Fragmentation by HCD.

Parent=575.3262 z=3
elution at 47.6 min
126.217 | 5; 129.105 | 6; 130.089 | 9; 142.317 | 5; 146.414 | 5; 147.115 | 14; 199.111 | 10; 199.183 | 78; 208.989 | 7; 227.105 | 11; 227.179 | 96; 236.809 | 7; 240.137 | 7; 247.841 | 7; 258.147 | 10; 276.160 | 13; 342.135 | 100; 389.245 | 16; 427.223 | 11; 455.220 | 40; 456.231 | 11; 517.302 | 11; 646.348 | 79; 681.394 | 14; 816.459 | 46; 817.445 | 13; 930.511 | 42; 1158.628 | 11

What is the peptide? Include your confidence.
ILLPEDINGLEQLEK (almost certain, 99%)

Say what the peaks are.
{"y(1)": 147.115, "y(2)": 276.160, "y(3)": 389.245, "y(4)": 517.302, "y(5)": 646.348, "y(7)": 816.459, "y(8)": 930.511, "y(10)": 1158.628, "b(2)": 227.179, "b(6)": 681.394, "y(1)-H2O": 129.105, "y(1)-NH3": 130.089, "y(2)-H2O": 258.147, "a(2)": 199.183, "internal PE-CO": 199.111, "internal PE": 227.105, "internal PED": 342.135, "internal LPED": 455.220}